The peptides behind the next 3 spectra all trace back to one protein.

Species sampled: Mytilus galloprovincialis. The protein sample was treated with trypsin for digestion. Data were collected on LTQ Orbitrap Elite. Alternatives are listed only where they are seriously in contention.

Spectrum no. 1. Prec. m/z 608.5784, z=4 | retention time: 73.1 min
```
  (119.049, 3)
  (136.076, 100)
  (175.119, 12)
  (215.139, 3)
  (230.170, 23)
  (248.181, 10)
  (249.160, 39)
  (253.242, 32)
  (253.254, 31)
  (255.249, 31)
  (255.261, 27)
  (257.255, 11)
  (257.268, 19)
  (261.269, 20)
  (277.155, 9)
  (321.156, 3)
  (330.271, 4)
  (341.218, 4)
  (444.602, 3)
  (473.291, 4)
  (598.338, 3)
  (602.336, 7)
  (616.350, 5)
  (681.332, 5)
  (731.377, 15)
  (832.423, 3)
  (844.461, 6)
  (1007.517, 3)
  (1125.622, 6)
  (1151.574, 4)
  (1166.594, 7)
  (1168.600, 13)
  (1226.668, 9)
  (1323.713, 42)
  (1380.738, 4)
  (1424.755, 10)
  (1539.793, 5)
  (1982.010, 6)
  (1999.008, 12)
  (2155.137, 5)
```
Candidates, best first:
1. YLEEK[TMT6plex]DTPTSK[TMT6plex]SGQAYR, probability 0.99
Explained peaks: 136.08 -> immonium Y, 175.12 -> y1, 230.17 -> intact tag, 249.16 -> a2, 277.16 -> b2, 321.16 -> y2-17, 473.29 -> int. K[TMT6plex]D, 598.34 -> int. EEK[TMT6plex]-18, 602.34 -> int. EK[TMT6plex]D, 616.35 -> int. EEK[TMT6plex], 681.33 -> y6, 731.38 -> int. EEK[TMT6plex]D, 1007.52 -> b6, 1125.62 -> y8, 1226.67 -> y9, 1323.71 -> y10, 1424.76 -> y11, 1539.79 -> y12, 2155.14 -> y15

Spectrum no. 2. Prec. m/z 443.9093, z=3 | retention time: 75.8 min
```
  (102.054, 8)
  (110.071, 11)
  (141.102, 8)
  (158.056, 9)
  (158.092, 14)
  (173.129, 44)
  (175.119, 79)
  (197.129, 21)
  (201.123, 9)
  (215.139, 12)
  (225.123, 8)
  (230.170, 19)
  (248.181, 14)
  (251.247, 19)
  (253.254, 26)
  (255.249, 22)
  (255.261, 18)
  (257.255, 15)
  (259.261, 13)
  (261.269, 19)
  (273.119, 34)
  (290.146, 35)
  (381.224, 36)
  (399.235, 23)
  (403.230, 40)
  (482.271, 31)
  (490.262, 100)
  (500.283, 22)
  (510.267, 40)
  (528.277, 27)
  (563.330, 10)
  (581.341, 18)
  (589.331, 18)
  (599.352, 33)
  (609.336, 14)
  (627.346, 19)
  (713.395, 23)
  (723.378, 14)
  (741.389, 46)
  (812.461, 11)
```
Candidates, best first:
1. ELREVNVSIDR, probability 0.99
Explained peaks: 102.05 -> a1, 158.09 -> y1-17, 173.13 -> int. SI-28, 175.12 -> y1, 201.12 -> int. SI, 215.14 -> a2, 225.12 -> b2-18, 273.12 -> y2-17, 290.15 -> y2, 381.22 -> b3-18, 399.24 -> b3, 403.23 -> y3, 490.26 -> y4, 500.28 -> a4, 510.27 -> b4-18, 528.28 -> b4, 589.33 -> y5, 599.35 -> a5, 609.34 -> b5-18, 627.35 -> b5, 713.40 -> a6, 723.38 -> b6-18, 741.39 -> b6

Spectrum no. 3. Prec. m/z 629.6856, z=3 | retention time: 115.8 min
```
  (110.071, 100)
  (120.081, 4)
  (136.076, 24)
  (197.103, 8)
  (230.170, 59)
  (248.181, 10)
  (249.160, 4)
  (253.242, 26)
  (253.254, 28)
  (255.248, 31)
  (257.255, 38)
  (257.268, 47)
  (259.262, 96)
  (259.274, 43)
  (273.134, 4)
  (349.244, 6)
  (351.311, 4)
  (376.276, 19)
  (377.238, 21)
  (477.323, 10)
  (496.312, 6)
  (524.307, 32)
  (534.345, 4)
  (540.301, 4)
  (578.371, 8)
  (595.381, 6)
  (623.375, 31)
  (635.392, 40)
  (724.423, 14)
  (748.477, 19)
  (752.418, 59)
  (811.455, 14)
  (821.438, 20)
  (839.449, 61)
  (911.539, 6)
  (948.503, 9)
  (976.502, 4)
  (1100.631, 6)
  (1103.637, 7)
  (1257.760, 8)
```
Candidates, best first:
1. [TMT6plex]-FFVESHYIGTTK[TMT6plex], probability 0.99
Explained peaks: 110.07 -> immonium H, 120.08 -> immonium F, 136.08 -> immonium Y, 230.17 -> intact tag, 349.24 -> a1, 376.28 -> y1, 377.24 -> b1, 477.32 -> y2, 496.31 -> a2, 524.31 -> b2, 578.37 -> y3, 595.38 -> a3, 623.38 -> b3, 635.39 -> y4, 724.42 -> a4, 748.48 -> y5, 752.42 -> b4, 811.46 -> a5, 821.44 -> b5-18, 839.45 -> b5, 911.54 -> y6, 976.50 -> b6

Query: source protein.
Vitellogenin (MGAL_10B083961, A0A8B6F3S5).